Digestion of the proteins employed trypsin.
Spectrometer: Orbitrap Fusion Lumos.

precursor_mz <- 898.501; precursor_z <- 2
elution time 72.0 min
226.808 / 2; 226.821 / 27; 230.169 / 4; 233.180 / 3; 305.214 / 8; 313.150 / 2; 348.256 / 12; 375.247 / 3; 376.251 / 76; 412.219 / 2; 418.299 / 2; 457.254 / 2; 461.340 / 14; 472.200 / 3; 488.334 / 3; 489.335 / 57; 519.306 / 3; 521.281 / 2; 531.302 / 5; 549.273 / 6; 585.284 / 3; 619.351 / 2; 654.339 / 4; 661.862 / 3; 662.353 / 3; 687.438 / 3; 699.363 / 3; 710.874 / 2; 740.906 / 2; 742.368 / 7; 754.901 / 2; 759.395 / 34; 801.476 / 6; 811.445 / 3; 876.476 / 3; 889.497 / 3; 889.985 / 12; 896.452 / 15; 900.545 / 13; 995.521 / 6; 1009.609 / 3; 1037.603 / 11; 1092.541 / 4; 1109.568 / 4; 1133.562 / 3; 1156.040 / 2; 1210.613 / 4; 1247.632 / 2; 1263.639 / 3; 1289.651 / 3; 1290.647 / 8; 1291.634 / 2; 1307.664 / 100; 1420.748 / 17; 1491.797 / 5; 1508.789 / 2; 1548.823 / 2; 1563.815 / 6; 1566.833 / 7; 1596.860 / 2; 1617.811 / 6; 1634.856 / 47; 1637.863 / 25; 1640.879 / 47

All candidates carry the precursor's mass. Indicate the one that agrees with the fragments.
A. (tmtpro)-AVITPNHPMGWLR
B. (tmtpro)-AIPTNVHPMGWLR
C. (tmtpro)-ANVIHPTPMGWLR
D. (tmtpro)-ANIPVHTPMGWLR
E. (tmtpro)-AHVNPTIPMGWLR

Answer B: (tmtpro)-AIPTNVHPMGWLR. b and y ions matched to peaks: 14 for A, 21 for B, 12 for C, 12 for D and 12 for E.

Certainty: confident, 99%
Annotation:
531.302	y4
759.395	y6
896.452	y7
995.521	y8
1109.568	y9
1210.613	y10
1307.664	y11
654.339	y11^2
1420.748	y12
710.874	y12^2
376.251	b1
489.335	b2
687.438	b4
801.476	b5
900.545	b6
1037.603	b7
519.306	b7^2
661.862	b10^2
1508.789	b11
754.901	b11^2
811.445	b12^2
457.254	y3-17
742.368	y6-17
1092.541	y9-17
1289.651	y11-18
1290.647	y11-17
348.256	a1
461.340	a2
1009.609	a7
889.497	prec-18^2
889.985	prec-17^2
313.150	int PTN
412.219	int PTNV
472.200	int PMGW
549.273	int PTNVH
585.284	int PMGWL
305.214	whole tag